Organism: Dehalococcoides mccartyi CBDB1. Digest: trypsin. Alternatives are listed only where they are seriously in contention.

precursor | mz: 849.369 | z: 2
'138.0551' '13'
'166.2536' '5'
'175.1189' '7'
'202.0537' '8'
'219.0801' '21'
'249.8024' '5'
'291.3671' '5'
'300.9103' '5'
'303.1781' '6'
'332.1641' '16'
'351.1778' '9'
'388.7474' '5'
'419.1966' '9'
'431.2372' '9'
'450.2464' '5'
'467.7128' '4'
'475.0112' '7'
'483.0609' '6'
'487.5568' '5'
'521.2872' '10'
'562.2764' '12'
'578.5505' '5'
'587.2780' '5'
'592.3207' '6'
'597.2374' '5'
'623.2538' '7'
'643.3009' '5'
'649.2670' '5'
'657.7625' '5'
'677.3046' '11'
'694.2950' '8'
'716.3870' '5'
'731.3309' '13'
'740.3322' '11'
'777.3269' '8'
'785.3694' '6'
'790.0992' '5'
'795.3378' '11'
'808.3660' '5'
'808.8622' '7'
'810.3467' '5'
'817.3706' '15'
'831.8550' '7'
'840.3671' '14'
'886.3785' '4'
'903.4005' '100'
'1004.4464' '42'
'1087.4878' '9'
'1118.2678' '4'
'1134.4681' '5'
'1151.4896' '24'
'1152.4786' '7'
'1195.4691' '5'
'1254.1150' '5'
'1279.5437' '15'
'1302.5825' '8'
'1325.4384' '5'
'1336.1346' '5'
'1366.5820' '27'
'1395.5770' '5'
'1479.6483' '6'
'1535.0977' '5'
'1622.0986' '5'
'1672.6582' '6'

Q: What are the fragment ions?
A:
* 903.40 = y7
* 1004.45 = y8
* 1366.58 = y11
* 1151.49 = y9
* 219.08 = b2
* 332.16 = b3
* 1279.54 = y10
* 817.37 = prec-CH4SO++
* 840.37 = prec-H2O++
* 731.33 = y12-H2O++
* 562.28 = y4
* 795.34 = b7
* 677.30 = y5
* 740.33 = y12++
* 419.20 = b4
* 431.24 = y3
* 1087.49 = y9-CH4SO
* 694.30 = b6
* 1302.58 = y11-CH4SO
* 777.33 = b7-H2O
* 175.12 = y1
* 1479.65 = y12
* 303.18 = y2
* 886.38 = y7-NH3

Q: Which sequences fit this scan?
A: AM[+15.9949]LSQM[+15.9949]TPEDMQQR, 99%

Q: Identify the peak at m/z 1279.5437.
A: For m/z 1279.5437, the assignment is y10: the last 10 residues (QMTPEDMQQR), charge 1+.